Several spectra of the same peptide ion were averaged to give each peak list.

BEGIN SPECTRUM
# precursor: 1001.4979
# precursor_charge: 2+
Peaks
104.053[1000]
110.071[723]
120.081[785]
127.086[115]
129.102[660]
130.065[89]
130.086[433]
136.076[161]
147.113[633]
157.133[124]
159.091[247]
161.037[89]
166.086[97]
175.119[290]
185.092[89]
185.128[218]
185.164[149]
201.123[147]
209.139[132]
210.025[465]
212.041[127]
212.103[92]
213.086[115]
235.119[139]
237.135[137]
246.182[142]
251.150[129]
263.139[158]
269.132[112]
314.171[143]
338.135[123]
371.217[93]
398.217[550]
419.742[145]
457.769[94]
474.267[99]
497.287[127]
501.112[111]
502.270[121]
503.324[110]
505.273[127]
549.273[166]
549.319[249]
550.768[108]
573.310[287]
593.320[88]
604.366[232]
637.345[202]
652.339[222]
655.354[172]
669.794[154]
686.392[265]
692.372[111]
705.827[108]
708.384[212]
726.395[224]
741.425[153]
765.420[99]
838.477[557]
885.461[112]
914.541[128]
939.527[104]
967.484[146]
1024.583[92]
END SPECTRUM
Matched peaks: imm. M at 104.05 | imm. F at 120.08 | imm. H at 110.07 | y1-H2O at 129.10 | y1 at 147.11 | y8 at 838.48 | b3 at 398.22 | y1-NH3 at 130.09 | y6 at 604.37 | b7 at 726.40 | b7-H2O at 708.38 | b6-H2O at 637.35 | b6 at 655.35 | y7 at 741.43 | SL internal at 201.12 | y2 at 246.18 | PH internal at 235.12 | HV internal at 237.14 | HV-CO internal at 209.14 | LH internal at 251.15 | b4 at 497.29 | y5 at 503.32 | y9 at 939.53
Candidate: FLHVGTAM(+15.99)SCTPHTGSLVK, probability 0.99
Modifications: oxidation on M8
Elemental formula: C87H140N24O26S2
Calculated mass: 2000.9812 Da
Explained intensity: 56%
Bonds covered: 11 of 18
Residues whose order the peaks leave open: F1-H3, G5-T6, M8-C10, G15-L17

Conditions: This sample is of Escherichia coli origin. For these spectra the fragmentation method was HCD.